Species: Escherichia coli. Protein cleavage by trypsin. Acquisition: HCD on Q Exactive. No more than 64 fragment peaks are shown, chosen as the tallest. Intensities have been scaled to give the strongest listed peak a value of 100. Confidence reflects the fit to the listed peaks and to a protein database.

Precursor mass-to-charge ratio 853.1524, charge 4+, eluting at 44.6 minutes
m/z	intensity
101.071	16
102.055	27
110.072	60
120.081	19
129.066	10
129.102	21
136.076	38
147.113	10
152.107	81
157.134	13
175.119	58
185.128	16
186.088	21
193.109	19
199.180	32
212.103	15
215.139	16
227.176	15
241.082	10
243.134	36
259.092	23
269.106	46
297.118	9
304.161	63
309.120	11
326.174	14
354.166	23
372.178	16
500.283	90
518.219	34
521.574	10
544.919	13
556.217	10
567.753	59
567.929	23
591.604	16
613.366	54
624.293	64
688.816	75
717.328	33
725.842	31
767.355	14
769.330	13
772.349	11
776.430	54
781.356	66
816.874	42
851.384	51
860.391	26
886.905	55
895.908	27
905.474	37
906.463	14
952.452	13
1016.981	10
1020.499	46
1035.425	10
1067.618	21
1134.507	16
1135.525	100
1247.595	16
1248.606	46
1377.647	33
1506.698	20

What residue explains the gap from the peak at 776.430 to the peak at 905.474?
The residue mass of glutamate (E) is 129.043, which matches the gap of 129.044.

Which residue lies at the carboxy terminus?
That is arginine (R).

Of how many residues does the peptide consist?
The peptide is 30 residues long.

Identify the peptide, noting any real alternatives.
1. HMTADAAAHEVIEGQASALEELDDEYLK(+68.03)ER [99%]

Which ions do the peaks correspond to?
1135.525 is y_8, 500.283 is y_3, 688.816 is b_13(2+), 781.356 is b_15(2+), 624.293 is b_12(2+), 304.161 is y_2, 110.072 is immonium H, 567.753 is b_11(2+), 175.119 is y_1, 886.905 is b_18-H2O(2+), 613.366 is y_4, 776.430 is y_5, 851.384 is b_17-H2O(2+), 1248.606 is y_9, 269.106 is b_2, 1020.499 is y_7, 816.874 is b_16(2+), 136.076 is immonium Y, 905.474 is y_6, 243.134 is IE internal, 518.219 is b_10(2+), 717.328 is b_14(2+), 1377.647 is y_10, 102.055 is immonium E, 895.908 is b_18(2+), 860.391 is b_17(2+), 259.092 is EE internal, 354.166 is LEE-H2O internal, 186.088 is GQ internal, 1506.698 is y_11, 101.071 is immonium Q, 185.128 is AL internal, 215.139 is IE-CO internal, 1134.507 is b_11, 372.178 is LEE internal, 952.452 is b_19(2+), 544.919 is b_16(3+), 769.330 is b_8, 157.134 is AL-CO internal, 772.349 is b_15-H2O(2+), 241.082 is EE-H2O internal, 556.217 is b_5, 1016.981 is b_20(2+), 1035.425 is b_10

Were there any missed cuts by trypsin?
Missed cleavages: none.

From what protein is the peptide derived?
Phosphoenolpyruvate-protein phosphotransferase (ptsI, P08839), residues 97 to 126.

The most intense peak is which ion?
The peak at m/z 1135.525 is the ion y_8, which here means the last 8 residues (DDEYLKER), charge 1+.